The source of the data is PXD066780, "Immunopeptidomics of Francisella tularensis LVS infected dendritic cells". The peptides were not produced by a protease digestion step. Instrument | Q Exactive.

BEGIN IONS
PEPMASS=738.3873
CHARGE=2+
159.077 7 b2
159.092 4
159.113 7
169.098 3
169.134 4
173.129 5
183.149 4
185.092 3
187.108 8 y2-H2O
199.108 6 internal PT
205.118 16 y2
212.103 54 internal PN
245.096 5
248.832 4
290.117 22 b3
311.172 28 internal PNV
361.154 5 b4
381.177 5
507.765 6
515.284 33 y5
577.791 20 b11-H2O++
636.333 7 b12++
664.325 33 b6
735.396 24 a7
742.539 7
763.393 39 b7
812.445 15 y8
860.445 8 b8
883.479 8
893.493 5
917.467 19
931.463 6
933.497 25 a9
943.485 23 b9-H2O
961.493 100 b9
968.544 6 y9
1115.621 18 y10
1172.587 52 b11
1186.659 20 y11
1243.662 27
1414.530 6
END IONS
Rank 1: TGMAFRVPTPNVSV
Posterior probability: 0.99
Precursor error: -0.1 ppm
Backbone bonds with an ion: 10 of 13
Observed mass: 1474.760 Da
Residues whose order the peaks leave open: T1-G2, P10-N11, S13-V14